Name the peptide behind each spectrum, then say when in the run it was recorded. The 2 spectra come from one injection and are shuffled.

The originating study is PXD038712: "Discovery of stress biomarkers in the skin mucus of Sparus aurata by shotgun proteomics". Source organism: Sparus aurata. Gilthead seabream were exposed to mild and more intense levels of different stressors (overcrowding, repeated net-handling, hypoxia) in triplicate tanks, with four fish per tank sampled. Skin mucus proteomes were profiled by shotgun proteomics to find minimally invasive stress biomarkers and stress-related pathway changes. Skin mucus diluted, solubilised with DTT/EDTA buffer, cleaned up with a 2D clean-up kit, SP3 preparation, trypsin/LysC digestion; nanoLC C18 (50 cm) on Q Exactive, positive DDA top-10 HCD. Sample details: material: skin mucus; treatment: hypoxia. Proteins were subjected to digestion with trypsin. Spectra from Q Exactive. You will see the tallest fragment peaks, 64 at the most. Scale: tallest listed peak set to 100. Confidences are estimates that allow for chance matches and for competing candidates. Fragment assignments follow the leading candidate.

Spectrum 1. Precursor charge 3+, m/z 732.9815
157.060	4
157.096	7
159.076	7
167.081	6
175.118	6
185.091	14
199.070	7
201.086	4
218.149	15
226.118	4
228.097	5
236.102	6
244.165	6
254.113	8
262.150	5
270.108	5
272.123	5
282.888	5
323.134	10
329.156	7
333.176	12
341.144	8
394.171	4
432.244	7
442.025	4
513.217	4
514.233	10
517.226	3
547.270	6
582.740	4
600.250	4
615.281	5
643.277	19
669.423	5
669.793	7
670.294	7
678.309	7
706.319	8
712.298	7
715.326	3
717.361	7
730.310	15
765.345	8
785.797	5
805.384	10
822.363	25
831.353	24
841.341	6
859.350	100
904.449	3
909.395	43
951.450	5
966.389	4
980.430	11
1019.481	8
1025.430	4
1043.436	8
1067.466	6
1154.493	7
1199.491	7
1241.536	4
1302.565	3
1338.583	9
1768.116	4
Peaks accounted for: 859.35 = b8 | 909.40 = y9 | 822.36 = y8 | 831.35 = a8 | 643.28 = b6 | 218.15 = y2 | 730.31 = b7 | 185.09 = internal-PS | 333.18 = y3 | 980.43 = y10 | 514.23 = b5 | 1338.58 = y14 | 765.35 = y7 | 254.11 = internal-PSS-18 | 1043.44 = b10 | 1199.49 = b12-18 | 670.29 = y14^2 M+1 | 157.10 = internal-PS-28 | 159.08 = internal-SA | 432.24 = y4 | 678.31 = y6 | 329.16 = b3 | 1154.49 = y12 | 712.30 = b7-18 | 669.79 = y14^2 | 1067.47 = y11 | 841.34 = b8-18 | 547.27 = y5 | 167.08 = internal-PS-18 | 615.28 = a6 | 272.12 = internal-PSS | 1241.54 = y13 | 600.25 = b12-18^2 | 1025.43 = b10-18 | 513.22 = b10-18^2 | 517.23 = internal-PSSSAS
Sequence: RGDGQESEPSSSASGSMDVDAK [0.99]
Eluted at 24.8 min

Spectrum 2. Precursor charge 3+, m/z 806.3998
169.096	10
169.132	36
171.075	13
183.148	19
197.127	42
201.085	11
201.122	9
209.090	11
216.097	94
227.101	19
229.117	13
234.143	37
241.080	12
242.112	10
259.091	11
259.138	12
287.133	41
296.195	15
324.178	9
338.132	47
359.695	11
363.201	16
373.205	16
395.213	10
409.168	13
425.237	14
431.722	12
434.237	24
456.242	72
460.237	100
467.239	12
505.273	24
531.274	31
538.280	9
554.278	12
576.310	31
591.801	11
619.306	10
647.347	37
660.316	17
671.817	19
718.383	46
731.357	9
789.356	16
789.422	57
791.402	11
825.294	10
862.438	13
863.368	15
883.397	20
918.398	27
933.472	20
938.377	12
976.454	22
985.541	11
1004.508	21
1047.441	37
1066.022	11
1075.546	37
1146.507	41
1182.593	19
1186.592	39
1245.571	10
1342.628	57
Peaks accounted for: 460.24 = y4 | 216.10 = b3 | 1342.63 = y12 | 197.13 = internal-PV | 287.13 = b4 | 1146.51 = y10 | 234.14 = y2 | 1075.55 = b14 | 1047.44 = y9 | 169.13 = internal-PV-28 | 531.27 = y5 | 918.40 = y8 | 505.27 = internal-PPPAAA | 434.24 = internal-PPPAA | 1004.51 = b13 | 933.47 = b12 | 671.82 = y12^2 | 227.10 = internal-PE | 660.32 = y6 | 789.36 = y7 | 363.20 = internal-APPP | 296.20 = internal-PVV | 425.24 = internal-PVVE | 862.44 = b11 | 229.12 = internal-VE | 241.08 = internal-EE-18 | 259.14 = a4 | 554.28 = internal-PVVEE | 791.40 = b10 | 1066.02 = y22^2 | 259.09 = internal-EE | 209.09 = internal-PE-18 | 201.09 = internal-EA | 1245.57 = y11 | 169.10 = internal-AP | 201.12 = internal-VE-28
Sequence: SGAAPPPAAAAAAAPVVEEEEAPESK [0.99]
Eluted at 79.0 min